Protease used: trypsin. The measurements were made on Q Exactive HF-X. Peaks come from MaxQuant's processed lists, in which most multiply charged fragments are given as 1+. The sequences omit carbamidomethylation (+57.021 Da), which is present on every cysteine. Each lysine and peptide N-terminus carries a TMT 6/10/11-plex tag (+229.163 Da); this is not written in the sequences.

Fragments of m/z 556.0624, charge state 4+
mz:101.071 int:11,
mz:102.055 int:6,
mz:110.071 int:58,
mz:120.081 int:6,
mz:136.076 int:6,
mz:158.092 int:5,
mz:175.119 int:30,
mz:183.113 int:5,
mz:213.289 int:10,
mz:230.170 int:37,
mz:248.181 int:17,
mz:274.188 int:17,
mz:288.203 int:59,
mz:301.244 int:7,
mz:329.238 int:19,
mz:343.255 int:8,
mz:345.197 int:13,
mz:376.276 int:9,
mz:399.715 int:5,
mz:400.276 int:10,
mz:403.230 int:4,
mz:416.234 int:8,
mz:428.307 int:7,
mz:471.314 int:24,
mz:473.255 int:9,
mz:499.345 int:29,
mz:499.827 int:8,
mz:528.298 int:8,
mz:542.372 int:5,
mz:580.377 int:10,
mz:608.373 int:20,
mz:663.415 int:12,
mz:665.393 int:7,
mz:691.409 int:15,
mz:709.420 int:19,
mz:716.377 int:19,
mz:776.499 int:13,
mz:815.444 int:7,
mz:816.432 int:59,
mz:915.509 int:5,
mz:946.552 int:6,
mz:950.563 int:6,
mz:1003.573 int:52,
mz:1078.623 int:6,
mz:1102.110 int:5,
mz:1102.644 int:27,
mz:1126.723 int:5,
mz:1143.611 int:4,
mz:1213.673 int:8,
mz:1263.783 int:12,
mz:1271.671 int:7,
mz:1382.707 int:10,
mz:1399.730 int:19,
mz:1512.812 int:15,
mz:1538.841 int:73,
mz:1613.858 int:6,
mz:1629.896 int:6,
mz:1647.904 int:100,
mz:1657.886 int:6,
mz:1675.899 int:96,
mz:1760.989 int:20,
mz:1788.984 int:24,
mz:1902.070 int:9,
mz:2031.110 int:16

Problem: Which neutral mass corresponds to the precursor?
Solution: The m/z less the proton mass (1.00728), all multiplied by 4, is 2220.220 Da.

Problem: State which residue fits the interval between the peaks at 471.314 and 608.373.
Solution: Peak-to-peak difference 137.059; matches histidine (H), residue mass 137.059.

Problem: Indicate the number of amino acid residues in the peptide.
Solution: Its length is 16 residues.

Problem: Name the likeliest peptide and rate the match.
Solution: LQHTLQQVLDQREEVR (prob. 0.99)

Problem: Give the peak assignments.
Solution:
ion	m/z
Imm-Q	101.07
Imm-E	102.06
Imm-H	110.07
y1-NH3	158.09
y1	175.12
intact tag	230.17
y2	274.19
b1	343.26
y6-H2O++	399.72
y3	403.23
b2	471.31
a3	580.38
b3	608.37
b4-H2O	691.41
b4	709.42
y6	816.43
b6	950.56
b7	1078.62
y9	1143.61
y10	1271.67
y11-NH3	1382.71
y11	1399.73
y12	1512.81
y13	1613.86